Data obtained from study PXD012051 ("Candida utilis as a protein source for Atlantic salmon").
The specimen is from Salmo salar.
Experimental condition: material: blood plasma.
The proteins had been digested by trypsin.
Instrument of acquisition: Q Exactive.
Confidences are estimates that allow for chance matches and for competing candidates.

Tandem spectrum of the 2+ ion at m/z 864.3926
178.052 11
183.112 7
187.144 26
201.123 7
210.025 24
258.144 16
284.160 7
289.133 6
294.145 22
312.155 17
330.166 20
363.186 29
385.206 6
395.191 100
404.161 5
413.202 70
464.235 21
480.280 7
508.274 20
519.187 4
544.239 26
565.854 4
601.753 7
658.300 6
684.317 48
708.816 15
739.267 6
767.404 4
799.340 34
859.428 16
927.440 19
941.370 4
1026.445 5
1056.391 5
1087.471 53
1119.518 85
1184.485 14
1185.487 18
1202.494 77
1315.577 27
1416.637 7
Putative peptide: [-17.0265]-QTVTIDC[+57.0215]KDGYTSEK 99%
Monoisotopic mass: 1726.7720 Da | Error: -0.8 ppm | Explained intensity: 79% | Bonds covered: 9 of 14 | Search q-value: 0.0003 | Precursor neutral mass: 1726.771 Da | Order not fixed by the main ion series: Q1-V3, G10-Y11, S13-K15
Peak assignments: {"183.11": "internal TV-H2O", "201.12": "internal TV", "258.14": "y2-H2O", "284.16": "a3", "289.13": "internal C[+57.0215]K", "294.15": "b3-H2O", "312.16": "b3", "330.17": "internal TID", "363.19": "y3", "385.21": "a4", "395.19": "b4-H2O", "404.16": "internal DC[+57.0215]K", "413.20": "b4", "464.24": "y4", "508.27": "b5-H2O", "519.19": "internal DC[+57.0215]KD", "544.24": "y9++", "601.75": "y10++", "658.30": "y11++", "684.32": "y6", "708.82": "y12++", "799.34": "y7", "927.44": "y8", "1026.45": "b9-H2O", "1087.47": "y9", "1184.49": "y10-H2O", "1185.49": "y10-H2O M+1", "1202.49": "y10", "1315.58": "y11", "1416.64": "y12"}